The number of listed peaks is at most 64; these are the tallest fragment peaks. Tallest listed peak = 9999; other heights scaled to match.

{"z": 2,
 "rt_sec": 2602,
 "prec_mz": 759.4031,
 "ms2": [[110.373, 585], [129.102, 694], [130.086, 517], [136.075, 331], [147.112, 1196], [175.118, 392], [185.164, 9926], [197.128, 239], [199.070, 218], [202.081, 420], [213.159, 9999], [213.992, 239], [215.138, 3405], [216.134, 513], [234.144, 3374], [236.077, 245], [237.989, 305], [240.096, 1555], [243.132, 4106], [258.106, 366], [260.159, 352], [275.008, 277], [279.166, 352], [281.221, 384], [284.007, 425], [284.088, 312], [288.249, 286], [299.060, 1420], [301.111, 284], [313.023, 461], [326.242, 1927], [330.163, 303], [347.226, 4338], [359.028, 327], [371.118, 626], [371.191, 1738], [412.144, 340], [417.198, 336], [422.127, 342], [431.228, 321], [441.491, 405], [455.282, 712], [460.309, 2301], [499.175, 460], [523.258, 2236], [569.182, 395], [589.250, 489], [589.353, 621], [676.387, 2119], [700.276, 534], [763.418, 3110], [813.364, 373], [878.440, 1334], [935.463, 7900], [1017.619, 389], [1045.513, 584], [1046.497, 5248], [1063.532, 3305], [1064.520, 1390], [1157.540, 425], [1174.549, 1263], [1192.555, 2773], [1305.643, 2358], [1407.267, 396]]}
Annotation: {"147.112": "y1+ +K", "234.144": "y2+ +S", "347.226": "y3+ +L", "460.309": "y4+ +I", "589.353": "y5+ +E", "676.387": "y6+ +S", "763.418": "y7+ +S", "878.440": "y8+ +D", "935.463": "y9+ +G", "1063.532": "y10+ +Q", "1192.555": "y11+ +E", "1305.643": "y12+ +L", "213.159": "b2+ +LV", "326.242": "b3+ +L", "455.282": "b4+ +E", "129.102": "y1-H2O+", "130.086": "y1-NH3+", "216.134": "y2-H2O+", "1045.513": "y10-H2O+", "1046.497": "y10-NH3+", "523.258": "y10-H2O++", "1174.549": "y11-H2O+", "185.164": "a2+", "215.138": "LE-CO internal", "240.096": "EQ-H2O internal", "243.132": "LE internal", "258.106": "EQ internal", "301.111": "QGD internal", "330.163": "SEI internal", "371.191": "LEQ internal", "417.198": "SSEI internal"}
Sequence: LVLEQGDSSEILSK - 0.99
Mods: none | Elemental formula: C65H112N16O25 | Monoisotopic mass: 1516.7985 Da | Backbone bonds with an ion: 12 of 13 | Protein match: Centrosome-associated protein 350 (CEP350, Q5VT06) | Position in protein: 2287-2300 | Taxon: Homo sapiens

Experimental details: Sample species: Homo sapiens. The digest was prepared with trypsin. Frag. method: HCD.